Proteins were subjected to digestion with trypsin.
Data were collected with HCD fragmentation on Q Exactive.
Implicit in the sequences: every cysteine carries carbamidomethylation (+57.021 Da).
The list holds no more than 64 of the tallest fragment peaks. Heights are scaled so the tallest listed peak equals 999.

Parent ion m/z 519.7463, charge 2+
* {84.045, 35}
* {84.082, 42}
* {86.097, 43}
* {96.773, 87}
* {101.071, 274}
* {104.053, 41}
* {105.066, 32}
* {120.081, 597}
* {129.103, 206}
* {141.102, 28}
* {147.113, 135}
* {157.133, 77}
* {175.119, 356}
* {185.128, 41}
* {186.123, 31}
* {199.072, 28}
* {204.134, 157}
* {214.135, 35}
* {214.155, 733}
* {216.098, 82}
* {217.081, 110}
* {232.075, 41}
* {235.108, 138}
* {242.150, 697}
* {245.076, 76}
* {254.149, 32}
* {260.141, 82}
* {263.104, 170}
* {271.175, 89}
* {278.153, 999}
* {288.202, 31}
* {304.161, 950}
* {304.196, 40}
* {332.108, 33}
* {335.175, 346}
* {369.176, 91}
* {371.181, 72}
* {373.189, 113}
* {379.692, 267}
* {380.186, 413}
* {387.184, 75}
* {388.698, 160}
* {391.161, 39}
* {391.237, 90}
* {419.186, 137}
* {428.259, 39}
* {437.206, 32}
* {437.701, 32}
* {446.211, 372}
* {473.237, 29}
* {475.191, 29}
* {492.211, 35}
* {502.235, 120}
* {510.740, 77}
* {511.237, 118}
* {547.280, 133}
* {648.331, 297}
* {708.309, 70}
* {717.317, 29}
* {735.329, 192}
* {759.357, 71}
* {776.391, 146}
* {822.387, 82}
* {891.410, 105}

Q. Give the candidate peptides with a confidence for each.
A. FDQTKDER (0.99)

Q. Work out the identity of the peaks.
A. 84.05 (imm. E-18) | 84.08 (imm. K-17) | 101.07 (imm. Q) | 120.08 (imm. F) | 175.12 (y1) | 217.08 (int DE-28) | 235.11 (a2) | 245.08 (int DE) | 263.10 (b2) | 304.16 (y2) | 379.69 (y6-18^2+) | 380.19 (y6-17^2+) | 388.70 (y6^2+) | 391.16 (b3) | 419.19 (y3) | 437.21 (y7-18^2+) | 437.70 (y7-17^2+) | 446.21 (y7^2+) | 473.24 (int DQTK) | 492.21 (b4) | 510.74 (precursor-18^2+) | 511.24 (precursor-17^2+) | 547.28 (y4) | 648.33 (y5) | 717.32 (b6-18) | 735.33 (b6) | 759.36 (y6-17) | 776.39 (y6) | 891.41 (y7)